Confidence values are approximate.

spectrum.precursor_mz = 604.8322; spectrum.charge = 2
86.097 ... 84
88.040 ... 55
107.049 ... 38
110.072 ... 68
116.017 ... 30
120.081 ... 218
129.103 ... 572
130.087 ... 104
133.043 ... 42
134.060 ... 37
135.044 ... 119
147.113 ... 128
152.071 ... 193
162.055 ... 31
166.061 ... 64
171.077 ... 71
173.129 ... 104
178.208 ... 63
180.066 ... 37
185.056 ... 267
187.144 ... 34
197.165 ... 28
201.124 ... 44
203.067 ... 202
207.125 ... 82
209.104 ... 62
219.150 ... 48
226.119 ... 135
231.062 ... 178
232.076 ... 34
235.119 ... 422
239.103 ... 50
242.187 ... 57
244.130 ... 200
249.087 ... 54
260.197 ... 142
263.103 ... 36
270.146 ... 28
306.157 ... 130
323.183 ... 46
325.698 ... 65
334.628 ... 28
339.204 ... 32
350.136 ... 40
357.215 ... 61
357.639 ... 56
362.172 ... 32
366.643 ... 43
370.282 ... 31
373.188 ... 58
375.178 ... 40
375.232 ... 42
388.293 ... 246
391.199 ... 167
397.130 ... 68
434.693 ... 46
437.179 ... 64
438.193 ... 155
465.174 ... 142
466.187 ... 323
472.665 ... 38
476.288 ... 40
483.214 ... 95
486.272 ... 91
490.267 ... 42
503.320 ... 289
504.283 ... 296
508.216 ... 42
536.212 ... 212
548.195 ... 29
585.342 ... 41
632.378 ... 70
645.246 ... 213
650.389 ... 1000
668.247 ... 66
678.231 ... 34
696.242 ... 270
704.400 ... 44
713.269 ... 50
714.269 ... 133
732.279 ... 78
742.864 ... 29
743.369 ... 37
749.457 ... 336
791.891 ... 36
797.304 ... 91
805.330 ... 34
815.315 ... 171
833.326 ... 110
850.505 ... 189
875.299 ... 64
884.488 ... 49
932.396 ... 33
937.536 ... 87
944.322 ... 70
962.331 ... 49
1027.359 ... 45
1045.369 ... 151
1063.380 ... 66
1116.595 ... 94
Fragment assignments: nothing assigned
First choice: no peptide assigned
Neutral mass: 1207.650 Da

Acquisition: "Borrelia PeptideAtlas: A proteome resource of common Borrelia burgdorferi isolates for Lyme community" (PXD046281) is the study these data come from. The sample is from Borreliella burgdorferi. Sample details: run type: fraction series; strain: B31-5A4; extract: total proteome, high pH reversed-phase fractionation; fraction: fraction 3.